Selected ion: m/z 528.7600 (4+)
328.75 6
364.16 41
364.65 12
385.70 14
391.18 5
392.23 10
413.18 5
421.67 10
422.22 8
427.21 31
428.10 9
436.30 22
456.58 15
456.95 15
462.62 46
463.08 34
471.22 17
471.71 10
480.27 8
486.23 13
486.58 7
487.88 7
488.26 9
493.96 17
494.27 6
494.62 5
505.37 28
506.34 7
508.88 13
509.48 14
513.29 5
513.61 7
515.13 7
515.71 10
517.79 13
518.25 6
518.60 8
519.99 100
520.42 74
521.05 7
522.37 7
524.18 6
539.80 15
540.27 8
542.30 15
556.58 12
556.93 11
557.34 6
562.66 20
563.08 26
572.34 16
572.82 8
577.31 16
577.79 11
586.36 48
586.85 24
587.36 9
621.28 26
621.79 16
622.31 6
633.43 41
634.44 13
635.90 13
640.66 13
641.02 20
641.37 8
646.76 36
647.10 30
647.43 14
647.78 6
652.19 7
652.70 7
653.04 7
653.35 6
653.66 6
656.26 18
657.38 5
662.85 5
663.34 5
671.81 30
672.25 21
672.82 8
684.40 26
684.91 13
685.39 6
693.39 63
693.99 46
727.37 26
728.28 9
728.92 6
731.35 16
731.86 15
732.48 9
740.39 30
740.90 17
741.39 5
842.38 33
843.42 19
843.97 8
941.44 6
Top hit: [TMTpro]-SIQHTYHVDANDHDR (confidence 0.99)
Elemental formula: C83[13C]7H135N27[15N]2O30 | Calculated monoisotopic mass: 2111.0105 Da | Error: +0.2 ppm | Explained intensity: 37% | Bonds covered: 13 of 14 | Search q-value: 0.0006 | Precursor neutral mass: 2111.011 Da | Stretches of unproven order: H13-D14
Fragment annotation:
| m/z | ion |
|---|---|
| 364.16 | y6++ or a1 |
| 392.23 | b1 |
| 421.67 | y7++ |
| 427.21 | y3 |
| 428.10 | y3 isotope |
| 436.30 | b5++ |
| 471.22 | y8++ |
| 505.37 | b2 |
| 506.34 | b2 isotope |
| 517.79 | b6++ |
| 539.80 | y9++ |
| 542.30 | y4 |
| 586.36 | b7++ |
| 621.28 | y10++ |
| 633.43 | b3 |
| 634.44 | b3 isotope |
| 635.90 | b8++ |
| 646.76 | b14+++ |
| 656.26 | y5 |
| 657.38 | y5 isotope |
| 671.81 | y11++ |
| 693.39 | b9++ |
| 727.37 | y6 |
| 728.28 | y6 isotope |
| 728.92 | b10++ |
| 740.39 | y12++ |
| 842.38 | y7 |
| 941.44 | y8 |

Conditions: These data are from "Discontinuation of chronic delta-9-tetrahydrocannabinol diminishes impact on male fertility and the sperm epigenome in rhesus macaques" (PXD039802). Biological source: Macaca mulatta. Experimental condition: run type: fraction series; material: seminal fluid; mixed conditions: pre-THC, moderate THC, heavy THC and post-discontinuation samples plus pooled reference. The proteins underwent trypsin digestion. Instrument of acquisition: Orbitrap Fusion. The fragment scans are low resolution (about ±0.5 m/z).